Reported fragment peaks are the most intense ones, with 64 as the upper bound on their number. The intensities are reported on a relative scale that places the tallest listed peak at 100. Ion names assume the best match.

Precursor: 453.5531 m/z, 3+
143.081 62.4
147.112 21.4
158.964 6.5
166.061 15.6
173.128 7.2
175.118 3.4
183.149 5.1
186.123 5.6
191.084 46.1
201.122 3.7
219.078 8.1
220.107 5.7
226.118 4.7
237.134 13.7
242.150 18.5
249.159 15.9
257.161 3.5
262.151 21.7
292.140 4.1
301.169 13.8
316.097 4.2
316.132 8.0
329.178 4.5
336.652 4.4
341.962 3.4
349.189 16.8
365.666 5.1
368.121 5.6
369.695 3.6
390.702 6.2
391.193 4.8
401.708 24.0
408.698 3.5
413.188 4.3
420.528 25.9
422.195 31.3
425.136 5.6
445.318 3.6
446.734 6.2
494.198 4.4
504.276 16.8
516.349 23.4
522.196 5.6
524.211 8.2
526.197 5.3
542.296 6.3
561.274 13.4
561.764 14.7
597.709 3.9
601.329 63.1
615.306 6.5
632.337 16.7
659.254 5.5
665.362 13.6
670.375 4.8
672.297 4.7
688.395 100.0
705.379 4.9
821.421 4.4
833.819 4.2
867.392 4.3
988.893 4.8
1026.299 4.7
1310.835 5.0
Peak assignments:
| m/z | ion |
|---|---|
| 175.118 | y1 +R |
| 262.151 | y2 +S |
| 391.193 | y3 +E |
| 504.276 | y4 +L |
| 601.329 | y5 +P |
| 301.169 | y5 2+ |
| 369.695 | y6 2+ +H |
| 446.734 | y8 2+ +GP |
| 561.764 | y10 2+ +DD |
| 420.528 | y11 3+ +H |
| 237.134 | b2 +VH |
| 524.211 | b5 +DDG |
| 292.140 | GPH internal |
| 368.121 | HDD internal |
Candidate peptides:
1. VHDDGPHPLESR [uncertain]
2. VHDDGPHPIESR [uncertain]
The sequence fits with Ile and with Leu.

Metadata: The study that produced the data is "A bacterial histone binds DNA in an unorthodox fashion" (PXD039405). Conditions of this sample: organism: Bdellovibrio bacteriovorus; material: cells; extract: whole cell extract; method: Q Exactive, HCD, 120 min gradient. The enzyme used for digestion was trypsin. These are HCD spectra.